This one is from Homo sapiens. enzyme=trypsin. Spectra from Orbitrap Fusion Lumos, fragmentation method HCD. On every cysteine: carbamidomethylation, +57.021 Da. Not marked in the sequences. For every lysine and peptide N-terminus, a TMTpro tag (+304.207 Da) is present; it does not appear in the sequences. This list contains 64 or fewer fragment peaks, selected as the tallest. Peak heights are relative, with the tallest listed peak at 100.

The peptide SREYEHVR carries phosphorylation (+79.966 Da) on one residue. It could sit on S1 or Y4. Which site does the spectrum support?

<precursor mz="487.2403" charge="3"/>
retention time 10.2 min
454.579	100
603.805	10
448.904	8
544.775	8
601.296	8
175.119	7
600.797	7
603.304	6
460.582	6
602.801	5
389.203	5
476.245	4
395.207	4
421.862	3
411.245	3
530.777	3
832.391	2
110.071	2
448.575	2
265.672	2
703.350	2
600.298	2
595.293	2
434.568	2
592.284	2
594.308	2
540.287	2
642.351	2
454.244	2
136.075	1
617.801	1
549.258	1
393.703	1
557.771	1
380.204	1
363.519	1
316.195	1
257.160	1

On the basis of y5 at 703.350 and y6 at 832.391, the site that fits is S1, not Y4. It sits on S1: S[Phospho]REYEHVR.

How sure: very strong, 99%
Identified fragments: [(175.12, "y1"), (411.25, "y3"), (540.29, "y4"), (703.35, "y5"), (832.39, "y6"), (257.16, "y2-NH3"), (265.67, "b2-H3PO4++"), (476.25, "b5-H3PO4++"), (544.78, "b6-H3PO4++"), (594.31, "b7-H3PO4++"), (454.58, "p-H3PO4+++"), (110.07, "H immonium"), (136.08, "Y immonium")]